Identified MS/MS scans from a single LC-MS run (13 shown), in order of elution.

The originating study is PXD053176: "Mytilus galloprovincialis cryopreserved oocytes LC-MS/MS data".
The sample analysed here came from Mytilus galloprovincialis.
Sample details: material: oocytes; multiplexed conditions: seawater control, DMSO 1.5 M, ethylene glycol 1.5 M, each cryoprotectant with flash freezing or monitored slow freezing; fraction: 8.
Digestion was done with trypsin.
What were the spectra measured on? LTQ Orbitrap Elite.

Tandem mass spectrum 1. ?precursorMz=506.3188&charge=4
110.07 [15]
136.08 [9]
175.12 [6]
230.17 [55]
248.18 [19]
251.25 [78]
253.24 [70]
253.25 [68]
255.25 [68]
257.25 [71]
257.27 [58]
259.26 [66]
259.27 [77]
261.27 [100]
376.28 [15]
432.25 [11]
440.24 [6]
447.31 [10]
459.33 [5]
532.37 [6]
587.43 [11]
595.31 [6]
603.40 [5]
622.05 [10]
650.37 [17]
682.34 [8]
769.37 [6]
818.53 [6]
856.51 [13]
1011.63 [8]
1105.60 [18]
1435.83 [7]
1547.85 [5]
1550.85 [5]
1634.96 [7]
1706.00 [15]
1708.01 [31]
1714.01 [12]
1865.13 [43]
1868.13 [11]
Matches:
#1 [TMT6plex]-K[TMT6plex]VC[Carbamidomethyl]SGDK[TMT6plex]LAK[TMT6plex]	highly likely, 90%
Theoretical neutral mass: 2021.2479 Da
Fragment ions:
376.28 y1+
447.31 y2+
459.33 y4++
1435.83 y9+
587.43 b1+
1105.60 b6+
818.53 a3+
1011.63 p++
230.17 whole tag
Likely interfering peptide: [TMT6plex]-AMYSSPPIHGAR, charge 3, m/z 505.94; its peaks: y1+ 175.12, b2+ 432.25, y4+ 440.24, b3+ 595.31, y6+ 650.37, b4+ 682.34, b5+ 769.37

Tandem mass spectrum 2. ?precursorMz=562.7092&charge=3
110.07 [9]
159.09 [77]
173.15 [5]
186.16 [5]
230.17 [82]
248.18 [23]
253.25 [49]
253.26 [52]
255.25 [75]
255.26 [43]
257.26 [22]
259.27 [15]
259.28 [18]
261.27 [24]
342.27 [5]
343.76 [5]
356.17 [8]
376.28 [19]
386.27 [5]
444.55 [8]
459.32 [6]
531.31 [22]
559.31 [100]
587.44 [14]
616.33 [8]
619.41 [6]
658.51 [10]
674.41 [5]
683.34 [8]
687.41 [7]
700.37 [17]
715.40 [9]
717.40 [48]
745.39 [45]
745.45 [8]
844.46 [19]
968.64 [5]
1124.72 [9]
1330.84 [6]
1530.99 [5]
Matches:
#1 [TMT6plex]-K[TMT6plex]VPANVGSVK[TMT6plex]	highly likely, 90%
Theoretical neutral mass: 1685.0808 Da
Fragment ions:
376.28 y1+
619.41 y4+
587.44 b1+
343.76 b2++
968.64 b5+
658.51 a2+
230.17 whole tag

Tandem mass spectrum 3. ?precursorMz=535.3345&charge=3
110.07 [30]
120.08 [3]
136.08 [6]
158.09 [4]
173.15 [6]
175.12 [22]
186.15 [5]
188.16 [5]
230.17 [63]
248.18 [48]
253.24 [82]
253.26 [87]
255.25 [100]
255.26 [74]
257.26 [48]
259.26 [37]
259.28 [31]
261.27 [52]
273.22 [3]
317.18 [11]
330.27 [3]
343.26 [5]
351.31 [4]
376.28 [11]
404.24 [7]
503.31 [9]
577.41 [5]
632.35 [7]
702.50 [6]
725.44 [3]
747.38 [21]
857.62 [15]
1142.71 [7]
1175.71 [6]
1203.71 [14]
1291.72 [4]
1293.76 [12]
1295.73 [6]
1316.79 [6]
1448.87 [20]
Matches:
#1 [TMT6plex]-SSVEDVK[TMT6plex]LIR	highly likely, 90%
Theoretical neutral mass: 1602.9711 Da
Fragment ions:
175.12 y1+
857.62 y5+
404.24 b2+
503.31 b3+
632.35 b4+
747.38 b5+
1203.71 b7+
1316.79 b8+
158.09 y1-NH3+
1175.71 a7+
230.17 whole tag

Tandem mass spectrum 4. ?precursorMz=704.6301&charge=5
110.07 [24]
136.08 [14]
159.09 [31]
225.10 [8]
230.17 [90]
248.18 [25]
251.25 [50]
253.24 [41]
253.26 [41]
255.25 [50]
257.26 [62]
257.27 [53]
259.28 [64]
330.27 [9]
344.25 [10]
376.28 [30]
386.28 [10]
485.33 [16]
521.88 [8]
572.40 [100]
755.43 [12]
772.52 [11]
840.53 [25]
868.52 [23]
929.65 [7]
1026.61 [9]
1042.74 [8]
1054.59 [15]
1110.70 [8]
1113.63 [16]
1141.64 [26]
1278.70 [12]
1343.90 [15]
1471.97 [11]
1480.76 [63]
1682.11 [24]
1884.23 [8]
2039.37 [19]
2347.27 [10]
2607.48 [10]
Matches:
#1 [TMT6plex]-RPNTGLWSHSDK[TMT6plex]PLQSTILK[TMT6plex]PVK[TMT6plex]	almost certain, 99%
Theoretical neutral mass: 3518.0908 Da
Fragment ions:
376.28 y1+
572.40 y3+
929.65 y4+
1042.74 y5+
521.88 y5++
1343.90 y8+
1471.97 y9+
1682.11 y11+
2039.37 y12+
386.28 b1+
755.43 b5+
868.52 b6+
1054.59 b7+
1141.64 b8+
1278.70 b9+
1480.76 b11+
2347.27 b17-NH3+
840.53 a6+
1026.61 a7+
225.10 internal SH
110.07 imm H
159.09 imm W
230.17 whole tag

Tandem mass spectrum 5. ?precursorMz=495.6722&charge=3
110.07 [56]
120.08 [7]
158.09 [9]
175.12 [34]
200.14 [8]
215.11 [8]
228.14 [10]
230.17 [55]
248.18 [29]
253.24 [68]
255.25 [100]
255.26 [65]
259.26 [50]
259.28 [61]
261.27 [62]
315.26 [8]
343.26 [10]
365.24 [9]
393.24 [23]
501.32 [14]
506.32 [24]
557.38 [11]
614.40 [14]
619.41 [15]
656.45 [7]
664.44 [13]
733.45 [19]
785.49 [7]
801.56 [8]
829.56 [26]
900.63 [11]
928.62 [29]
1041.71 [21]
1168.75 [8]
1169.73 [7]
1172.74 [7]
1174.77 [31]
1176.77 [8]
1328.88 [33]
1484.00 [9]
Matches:
#1 [TMT6plex]-IK[TMT6plex]EVIVIGR	almost certain, 99%
Theoretical neutral mass: 1483.9856 Da
Fragment ions:
175.12 y1+
557.38 y5+
656.45 y6+
785.49 y7+
343.26 b1+
829.56 b3+
928.62 b4+
1041.71 b5+
158.09 y1-NH3+
215.11 y2-NH3+
315.26 a1+
801.56 a3+
900.63 a4+
230.17 whole tag

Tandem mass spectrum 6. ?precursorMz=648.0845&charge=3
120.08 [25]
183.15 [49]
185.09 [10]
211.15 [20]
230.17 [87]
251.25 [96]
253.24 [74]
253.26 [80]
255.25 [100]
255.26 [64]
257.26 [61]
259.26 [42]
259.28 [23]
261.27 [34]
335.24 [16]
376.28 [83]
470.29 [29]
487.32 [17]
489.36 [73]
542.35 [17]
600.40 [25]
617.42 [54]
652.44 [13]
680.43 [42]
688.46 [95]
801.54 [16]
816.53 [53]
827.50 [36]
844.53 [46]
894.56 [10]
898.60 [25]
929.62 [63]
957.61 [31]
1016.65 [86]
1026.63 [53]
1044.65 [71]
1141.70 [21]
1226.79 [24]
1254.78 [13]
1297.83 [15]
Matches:
#1 [TMT6plex]-TRPIFLSPIAQLK[TMT6plex]	almost certain, 99%
Theoretical neutral mass: 1941.2181 Da
Fragment ions:
376.28 y1+
489.36 y2+
617.42 y3+
688.46 y4+
801.54 y5+
898.60 y6+
487.32 b2+
844.53 b5+
957.61 b6+
1044.65 b7+
1141.70 b8+
1254.78 b9+
600.40 y3-NH3+
470.29 b2-NH3+
680.43 b4-NH3+
827.50 b5-NH3+
1026.63 b7-H2O+
929.62 a6+
1016.65 a7+
1226.79 a9+
183.15 internal PI-CO
185.09 internal SP
211.15 internal PI
120.08 imm F
230.17 whole tag

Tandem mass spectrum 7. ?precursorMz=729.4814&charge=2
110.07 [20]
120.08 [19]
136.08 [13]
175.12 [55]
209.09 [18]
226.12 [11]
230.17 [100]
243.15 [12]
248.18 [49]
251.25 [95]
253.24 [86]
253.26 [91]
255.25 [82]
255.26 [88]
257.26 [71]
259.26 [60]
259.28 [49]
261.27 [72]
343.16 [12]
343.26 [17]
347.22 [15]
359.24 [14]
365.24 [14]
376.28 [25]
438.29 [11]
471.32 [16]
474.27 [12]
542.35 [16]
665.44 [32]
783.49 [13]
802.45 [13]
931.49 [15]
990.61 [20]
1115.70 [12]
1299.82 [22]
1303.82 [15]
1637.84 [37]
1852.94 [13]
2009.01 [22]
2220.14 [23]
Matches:
#1 [TMT6plex]-IQALQSLVK[TMT6plex]	highly likely, 90%
Theoretical neutral mass: 1456.9383 Da
Fragment ions:
376.28 y1+
1115.70 y8+
343.26 b1+
471.32 b2+
542.35 b3+
783.49 b5+
230.17 whole tag

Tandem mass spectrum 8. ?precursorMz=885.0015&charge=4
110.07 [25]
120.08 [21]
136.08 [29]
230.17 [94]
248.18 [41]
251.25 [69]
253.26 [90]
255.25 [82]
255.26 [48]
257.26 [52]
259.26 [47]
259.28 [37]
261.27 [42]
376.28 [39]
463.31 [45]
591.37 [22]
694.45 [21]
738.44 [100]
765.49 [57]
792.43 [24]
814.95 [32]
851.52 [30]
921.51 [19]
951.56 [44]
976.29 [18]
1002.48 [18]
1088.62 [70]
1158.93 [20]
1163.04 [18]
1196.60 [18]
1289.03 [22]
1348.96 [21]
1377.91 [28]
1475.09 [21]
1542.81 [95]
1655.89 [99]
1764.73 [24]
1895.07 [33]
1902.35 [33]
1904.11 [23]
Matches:
#1 [TMT6plex]-ILHTAWHPNENILAVAATNNLYIFQSK[TMT6plex]	highly likely, 90%
Theoretical neutral mass: 3535.9346 Da
Fragment ions:
376.28 y1+
463.31 y2+
591.37 y3+
738.44 y4+
851.52 y5+
694.45 b4+
765.49 b5+
951.56 b6+
1088.62 b7+
1542.81 b11+
1655.89 b12+
110.07 imm H
120.08 imm F
136.08 imm Y
230.17 whole tag

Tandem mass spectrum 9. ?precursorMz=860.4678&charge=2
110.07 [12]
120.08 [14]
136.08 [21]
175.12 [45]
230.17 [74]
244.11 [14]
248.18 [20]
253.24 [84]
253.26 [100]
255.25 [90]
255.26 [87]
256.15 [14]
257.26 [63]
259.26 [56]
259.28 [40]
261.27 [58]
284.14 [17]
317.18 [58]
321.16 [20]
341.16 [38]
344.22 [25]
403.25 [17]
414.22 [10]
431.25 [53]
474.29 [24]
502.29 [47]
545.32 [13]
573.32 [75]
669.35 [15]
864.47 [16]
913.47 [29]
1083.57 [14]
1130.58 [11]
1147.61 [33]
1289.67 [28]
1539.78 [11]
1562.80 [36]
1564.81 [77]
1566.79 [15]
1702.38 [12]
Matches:
#1 [TMT6plex]-NSAAPWGLGWLYR	almost certain, 99%
Theoretical neutral mass: 1718.9096 Da
Fragment ions:
175.12 y1+
864.47 y7+
1147.61 y9+
1289.67 y11+
344.22 b1+
431.25 b2+
502.29 b3+
573.32 b4+
913.47 b7+
1083.57 b9+
321.16 y2-NH3+
1130.58 y9-NH3+
414.22 b2-NH3+
403.25 a2+
474.29 a3+
545.32 a4+
341.16 internal PWG
136.08 imm Y
230.17 whole tag

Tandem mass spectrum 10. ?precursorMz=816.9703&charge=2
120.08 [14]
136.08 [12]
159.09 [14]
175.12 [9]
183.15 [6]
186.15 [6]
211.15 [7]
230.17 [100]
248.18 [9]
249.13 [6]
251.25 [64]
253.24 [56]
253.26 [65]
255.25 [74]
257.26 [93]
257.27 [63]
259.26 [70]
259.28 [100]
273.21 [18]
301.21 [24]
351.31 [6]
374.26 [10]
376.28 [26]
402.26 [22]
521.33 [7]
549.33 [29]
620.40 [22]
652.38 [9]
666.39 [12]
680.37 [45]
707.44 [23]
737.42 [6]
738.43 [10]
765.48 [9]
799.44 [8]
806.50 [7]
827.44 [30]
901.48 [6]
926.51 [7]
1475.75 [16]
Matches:
#1 [TMT6plex]-ATFMFVSPFK[TMT6plex]	almost certain, 99%
Theoretical neutral mass: 1631.9151 Da
Fragment ions:
376.28 y1+
620.40 y3+
707.44 y4+
806.50 y5+
301.21 b1+
402.26 b2+
549.33 b3+
680.37 b4+
827.44 b5+
926.51 b6+
273.21 a1+
374.26 a2+
521.33 a3+
799.44 a5+
120.08 imm F
230.17 whole tag

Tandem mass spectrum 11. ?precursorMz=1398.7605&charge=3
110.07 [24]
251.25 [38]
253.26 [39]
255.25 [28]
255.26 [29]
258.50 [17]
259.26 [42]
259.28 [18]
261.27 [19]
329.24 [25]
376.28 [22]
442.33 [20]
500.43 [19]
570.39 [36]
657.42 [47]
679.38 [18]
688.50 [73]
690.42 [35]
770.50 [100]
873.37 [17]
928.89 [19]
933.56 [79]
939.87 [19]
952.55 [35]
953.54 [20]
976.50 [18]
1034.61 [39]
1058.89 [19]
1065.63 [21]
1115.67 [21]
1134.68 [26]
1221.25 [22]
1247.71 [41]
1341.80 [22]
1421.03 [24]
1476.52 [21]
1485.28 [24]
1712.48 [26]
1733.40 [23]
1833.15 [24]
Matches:
#1 [TMT6plex]-VLQSLYTVNIGQSATLEC[Carbamidomethyl]TVTASPQHTIVYWQK[TMT6plex]	highly likely, 90%
Theoretical neutral mass: 4193.2237 Da
Fragment ions:
376.28 y1+
690.42 y3+
952.55 y5+
1065.63 y6+
329.24 b1+
442.33 b2+
570.39 b3+
657.42 b4+
770.50 b5+
933.56 b6+
1034.61 b7+
1247.71 b9+
1115.67 b8-H2O+
110.07 imm H

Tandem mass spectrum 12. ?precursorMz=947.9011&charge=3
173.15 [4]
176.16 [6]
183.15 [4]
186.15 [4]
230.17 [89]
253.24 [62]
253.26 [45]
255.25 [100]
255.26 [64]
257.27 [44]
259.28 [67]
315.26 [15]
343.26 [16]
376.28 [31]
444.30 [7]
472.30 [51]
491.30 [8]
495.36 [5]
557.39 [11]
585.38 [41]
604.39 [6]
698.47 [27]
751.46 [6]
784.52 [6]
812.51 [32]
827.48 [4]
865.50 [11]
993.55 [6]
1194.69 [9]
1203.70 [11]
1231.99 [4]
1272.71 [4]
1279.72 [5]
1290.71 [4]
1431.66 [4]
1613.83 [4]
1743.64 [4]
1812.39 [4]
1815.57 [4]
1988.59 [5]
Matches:
#1 [TMT6plex]-IELLNPLGDK[TMT6plex]SPIQNFLDK[TMT6plex]	almost certain, 99%
Theoretical neutral mass: 2840.6620 Da
Fragment ions:
376.28 y1+
491.30 y2+
604.39 y3+
751.46 y4+
865.50 y5+
1203.70 y8+
343.26 b1+
472.30 b2+
585.38 b3+
698.47 b4+
812.51 b5+
1194.69 b9+
1272.71 y9-H2O+
315.26 a1+
444.30 a2+
557.39 a3+
784.52 a5+
827.48 internal PLGDK[TMT6plex]S
230.17 whole tag

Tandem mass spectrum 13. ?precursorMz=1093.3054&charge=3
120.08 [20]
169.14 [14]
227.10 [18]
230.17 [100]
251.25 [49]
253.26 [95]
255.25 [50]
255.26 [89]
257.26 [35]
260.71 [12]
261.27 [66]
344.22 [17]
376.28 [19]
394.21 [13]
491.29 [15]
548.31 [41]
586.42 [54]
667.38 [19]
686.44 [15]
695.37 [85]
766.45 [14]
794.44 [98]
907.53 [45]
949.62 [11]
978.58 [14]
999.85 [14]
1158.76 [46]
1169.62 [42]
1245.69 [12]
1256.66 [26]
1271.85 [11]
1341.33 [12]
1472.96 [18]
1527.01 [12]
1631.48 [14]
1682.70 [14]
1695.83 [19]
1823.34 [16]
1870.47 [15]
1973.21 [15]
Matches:
#1 [TMT6plex]-NFGFVIFDSPEPVQSILSQK[TMT6plex]PIK[TMT6plex]	almost certain, 99%
Theoretical neutral mass: 3276.8731 Da
Fragment ions:
376.28 y1+
586.42 y3+
1158.76 y6+
1271.85 y7+
344.22 b1+
491.29 b2+
548.31 b3+
695.37 b4+
794.44 b5+
907.53 b6+
1169.62 b8+
1256.66 b9+
667.38 a4+
766.45 a5+
227.10 internal PE
686.44 internal LSQK[TMT6plex]
120.08 imm F
230.17 whole tag